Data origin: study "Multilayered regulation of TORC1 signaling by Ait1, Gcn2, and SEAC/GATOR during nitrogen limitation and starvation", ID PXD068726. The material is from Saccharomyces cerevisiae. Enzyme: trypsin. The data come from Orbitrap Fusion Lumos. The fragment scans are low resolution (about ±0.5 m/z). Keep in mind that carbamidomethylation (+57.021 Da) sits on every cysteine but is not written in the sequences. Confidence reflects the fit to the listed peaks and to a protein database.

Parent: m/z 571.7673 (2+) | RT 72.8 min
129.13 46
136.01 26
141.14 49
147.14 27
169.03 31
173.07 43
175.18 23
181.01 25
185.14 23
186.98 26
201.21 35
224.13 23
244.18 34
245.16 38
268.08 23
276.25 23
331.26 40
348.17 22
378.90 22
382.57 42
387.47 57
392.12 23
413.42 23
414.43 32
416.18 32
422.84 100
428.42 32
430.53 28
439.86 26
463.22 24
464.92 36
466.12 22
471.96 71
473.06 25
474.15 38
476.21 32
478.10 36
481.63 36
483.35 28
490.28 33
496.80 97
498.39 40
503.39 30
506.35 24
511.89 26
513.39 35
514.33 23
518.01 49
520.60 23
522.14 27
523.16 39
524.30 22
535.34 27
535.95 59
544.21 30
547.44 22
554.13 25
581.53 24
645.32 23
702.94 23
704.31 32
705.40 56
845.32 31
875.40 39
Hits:
  ISPSLM(ox)S(ph)PSK, 90%
  ISPSLM(ox)SPS(ph)K, 5%
Formula: C45H80N11O19PS | Cleavages seen: 4 of 9 | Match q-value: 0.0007 | From protein: Protein SOK1 (SOK1, P40317) | Position in protein: 832-841 | Species: Saccharomyces cerevisiae | Precursor neutral mass: 1141.520 Da
Peaks accounted for for the first candidate:
129.13 46 y1-H2O
136.01 26 none
141.14 49 none
147.14 27 y1
169.03 31 none
173.07 43 a2
175.18 23 none
181.01 25 none
185.14 23 none
186.98 26 none
201.21 35 b2
224.13 23 none
244.18 34 none
245.16 38 none
268.08 23 none
276.25 23 none
331.26 40 y3
348.17 22 none
378.90 22 none
382.57 42 none
387.47 57 none
392.12 23 none
413.42 23 none
414.43 32 none
416.18 32 none
422.84 100 none
428.42 32 none
430.53 28 none
439.86 26 none
463.22 24 none
464.92 36 none
466.12 22 none
471.96 71 y8++
473.06 25 none
474.15 38 none
476.21 32 none
478.10 36 none
481.63 36 none
483.35 28 none
490.28 33 none
496.80 97 none
498.39 40 b5 or y4
503.39 30 none
506.35 24 none
511.89 26 none
513.39 35 none
514.33 23 none
518.01 49 none
520.60 23 none
522.14 27 none
523.16 39 prec-H3PO4++
524.30 22 none
535.34 27 none
535.95 59 none
544.21 30 none
547.44 22 y5-H3PO4
554.13 25 none
581.53 24 none
645.32 23 y5 or b6
702.94 23 none
704.31 32 none
705.40 56 none
845.32 31 y7
875.40 39 none